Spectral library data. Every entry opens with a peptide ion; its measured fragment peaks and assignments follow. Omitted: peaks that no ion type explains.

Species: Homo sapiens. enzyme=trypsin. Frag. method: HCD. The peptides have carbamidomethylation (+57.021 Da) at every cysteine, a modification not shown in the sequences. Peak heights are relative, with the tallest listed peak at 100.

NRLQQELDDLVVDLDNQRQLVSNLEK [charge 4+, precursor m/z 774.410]
MZ:130.085; ab:3.7; ann:y1-NH3 / MZ:147.112; ab:4.5; ann:y1 / MZ:201.123; ab:4.1; ann:internal LD-CO / MZ:229.119; ab:4.4; ann:internal LD / MZ:276.156; ab:8.7; ann:y2 / MZ:320.680; ab:9.2; ann:b5++ / MZ:385.202; ab:10.7; ann:b6++ / MZ:441.741; ab:4.5; ann:b7++ / MZ:503.286; ab:4.1; ann:y4 / MZ:512.297; ab:18.2; ann:b4 /
MZ:556.767; ab:18.2; ann:b9++ / MZ:590.317; ab:9.3; ann:y5 / MZ:613.311; ab:4.1; ann:b10++ / MZ:640.352; ab:15.0; ann:b5 / MZ:689.391; ab:3.7; ann:y6 / MZ:722.383; ab:5.7; ann:y12++ / MZ:769.397; ab:28.1; ann:b6 / MZ:778.919; ab:15.3; ann:y13++ / MZ:827.927; ab:4.0; ann:y14-NH3++ / MZ:836.437; ab:35.8; ann:y14++ /
MZ:836.937; ab:40.0; ann:y14++ isotope / MZ:877.456; ab:7.2; ann:y15-NH3++ / MZ:877.965; ab:9.0; ann:y15-NH3++ isotope / MZ:882.489; ab:7.1; ann:b7 / MZ:885.971; ab:100.0; ann:y15++ / MZ:935.503; ab:29.4; ann:y16++ / MZ:936.009; ab:39.1; ann:y16++ isotope / MZ:992.063; ab:6.9; ann:y17++ / MZ:997.510; ab:4.6; ann:b8 / MZ:1049.567; ab:8.2; ann:y18++ /
MZ:1107.093; ab:14.4; ann:y19++ / MZ:1112.527; ab:38.4; ann:b9 / MZ:1225.613; ab:27.1; ann:b10
Assignment confidence: confident

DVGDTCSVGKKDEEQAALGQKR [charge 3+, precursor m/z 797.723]
MZ:175.119; ab:26.3; ann:y1 / MZ:186.124; ab:8.0; ann:internal GK / MZ:187.108; ab:100.0; ann:a2 / MZ:200.103; ab:17.9; ann:internal QA / MZ:215.102; ab:29.0; ann:b2 / MZ:272.125; ab:7.8; ann:b3 / MZ:274.104; ab:9.4; ann:internal GDT / MZ:299.171; ab:10.0; ann:internal LGQ / MZ:387.152; ab:9.6; ann:b4 / MZ:488.293; ab:27.4; ann:y4 /
MZ:601.377; ab:23.2; ann:y5 / MZ:672.414; ab:33.9; ann:y6 / MZ:686.865; ab:7.7; ann:y12++ / MZ:687.367; ab:8.7; ann:y12++ isotope / MZ:726.362; ab:10.1; ann:y20+++ / MZ:743.452; ab:31.5; ann:y7 / MZ:779.423; ab:21.7; ann:y14++ / MZ:828.960; ab:11.1; ann:y15++ / MZ:871.512; ab:16.5; ann:y8 / MZ:872.463; ab:20.2; ann:y16++ /
MZ:952.486; ab:23.3; ann:y17++ / MZ:1000.557; ab:11.3; ann:y9 / MZ:1003.007; ab:19.1; ann:y18++ / MZ:1003.511; ab:25.9; ann:y18++ isotope / MZ:1080.040; ab:8.3; ann:y20-H2O++ / MZ:1089.035; ab:32.5; ann:y20++ / MZ:1129.604; ab:10.2; ann:y10 / MZ:1244.624; ab:16.9; ann:y11 / MZ:1372.730; ab:8.3; ann:y12
Assignment confidence: confident

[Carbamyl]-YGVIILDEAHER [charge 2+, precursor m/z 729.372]
MZ:175.118; ab:22.7; ann:y1 / MZ:201.123; ab:23.3; ann:internal LD-CO / MZ:207.076; ab:11.5; ann:b1 / MZ:229.118; ab:9.7; ann:internal LD / MZ:264.098; ab:60.4; ann:b2 / MZ:270.180; ab:9.7; ann:internal GVI / MZ:335.173; ab:36.3; ann:a3 / MZ:363.165; ab:76.2; ann:b3 / MZ:476.252; ab:37.3; ann:b4 / MZ:641.298; ab:35.1; ann:y5 /
MZ:756.324; ab:50.3; ann:y6 / MZ:869.410; ab:99.4; ann:y7 / MZ:982.496; ab:100.0; ann:y8 / MZ:1095.575; ab:70.0; ann:y9
Assignment confidence: confident

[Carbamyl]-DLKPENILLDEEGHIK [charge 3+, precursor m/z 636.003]
MZ:110.072; ab:44.7; ann:imm(H) / MZ:129.103; ab:100.0; ann:y1-H2O / MZ:130.087; ab:24.0; ann:y1-NH3 / MZ:147.113; ab:36.6; ann:y1 / MZ:260.197; ab:19.8; ann:y2 / MZ:272.126; ab:8.4; ann:b2 / MZ:341.146; ab:9.4; ann:internal PEN / MZ:454.229; ab:9.5; ann:internal PENI / MZ:565.299; ab:9.3; ann:y5-H2O / MZ:583.317; ab:10.6; ann:y5 /
MZ:712.364; ab:30.0; ann:y6 / MZ:723.330; ab:26.0; ann:b6-NH3 / MZ:740.356; ab:51.4; ann:b6 / MZ:827.388; ab:82.9; ann:y7 / MZ:836.421; ab:21.4; ann:b7-NH3 / MZ:853.445; ab:28.2; ann:b7 / MZ:940.478; ab:89.7; ann:y8 / MZ:1053.556; ab:25.5; ann:y9
Assignment confidence: confident

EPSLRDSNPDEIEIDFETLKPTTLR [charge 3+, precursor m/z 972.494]
MZ:120.081; ab:8.6; ann:imm(F) / MZ:175.119; ab:19.8; ann:y1 / MZ:213.087; ab:18.8; ann:internal PD / MZ:215.139; ab:13.4; ann:internal TL / MZ:277.119; ab:9.1; ann:internal FE / MZ:342.129; ab:26.7; ann:internal PDE / MZ:409.209; ab:8.8; ann:b4-H2O / MZ:465.294; ab:9.4; ann:y8++ / MZ:529.815; ab:12.8; ann:y9++ / MZ:556.257; ab:14.3; ann:b10++ /
MZ:570.324; ab:9.3; ann:y5-NH3 / MZ:587.351; ab:100.0; ann:y5 / MZ:603.349; ab:11.9; ann:y10++ / MZ:611.770; ab:19.3; ann:b11-H2O++ / MZ:620.774; ab:26.3; ann:b11++ / MZ:660.867; ab:8.6; ann:y11++ / MZ:677.320; ab:13.4; ann:b12++ / MZ:715.446; ab:52.1; ann:y6 / MZ:717.408; ab:11.3; ann:y12++ / MZ:741.841; ab:9.6; ann:b13++ /
MZ:767.370; ab:8.2; ann:b7-H2O / MZ:828.531; ab:30.4; ann:y7 / MZ:881.412; ab:62.9; ann:b8-H2O / MZ:899.420; ab:29.9; ann:b8 / MZ:902.987; ab:9.3; ann:y15++ / MZ:929.579; ab:37.7; ann:y8 / MZ:966.823; ab:9.0; ann:parent-NH3+++ / MZ:1058.620; ab:42.6; ann:y9 / MZ:1093.493; ab:10.0; ann:b10-H2O / MZ:1111.504; ab:24.7; ann:b10 /
MZ:1205.687; ab:34.8; ann:y10 / MZ:1222.539; ab:34.1; ann:b11-H2O / MZ:1240.542; ab:42.9; ann:b11 / MZ:1320.718; ab:61.2; ann:y11 / MZ:1335.632; ab:10.8; ann:b12-H2O / MZ:1353.630; ab:19.5; ann:b12 / MZ:1416.785; ab:8.9; ann:y12-NH3 / MZ:1433.795; ab:23.9; ann:y12 / MZ:1464.669; ab:11.6; ann:b13-H2O / MZ:1482.669; ab:23.1; ann:b13 /
MZ:1562.841; ab:30.4; ann:y13
Assignment confidence: confident

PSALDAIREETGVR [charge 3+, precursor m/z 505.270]
MZ:157.097; ab:19.8; ann:a2 / MZ:158.092; ab:1.4; ann:y1-NH3 / MZ:159.076; ab:1.3; ann:internal SA / MZ:167.082; ab:7.1; ann:b2-H2O / MZ:175.119; ab:9.0; ann:y1 / MZ:185.092; ab:20.8; ann:b2 / MZ:238.118; ab:11.9; ann:b3-H2O / MZ:256.129; ab:10.2; ann:b3 / MZ:300.154; ab:1.3; ann:internal ALD / MZ:331.208; ab:1.2; ann:y3 /
MZ:341.218; ab:4.8; ann:a4 / MZ:369.214; ab:2.7; ann:b4 / MZ:423.725; ab:1.8; ann:y7++ / MZ:432.256; ab:11.6; ann:y4 / MZ:466.229; ab:1.2; ann:b5-H2O / MZ:480.269; ab:2.0; ann:y8++ / MZ:484.239; ab:7.2; ann:b5 / MZ:499.269; ab:1.7; ann:parent-H2O+++ / MZ:515.786; ab:32.3; ann:y9++ / MZ:555.273; ab:1.4; ann:b6 /
MZ:561.301; ab:3.1; ann:y5 / MZ:573.299; ab:20.0; ann:y10++ / MZ:629.841; ab:20.4; ann:y11++ / MZ:656.357; ab:1.7; ann:y12-H2O++ / MZ:656.854; ab:2.7; ann:y12-H2O++ isotope / MZ:665.360; ab:67.2; ann:y12++ / MZ:690.340; ab:3.9; ann:y6 / MZ:699.870; ab:6.9; ann:y13-H2O++ / MZ:708.876; ab:100.0; ann:y13++ / MZ:829.413; ab:3.0; ann:y7-NH3 /
MZ:1128.573; ab:1.0; ann:y10-NH3
Assignment confidence: confident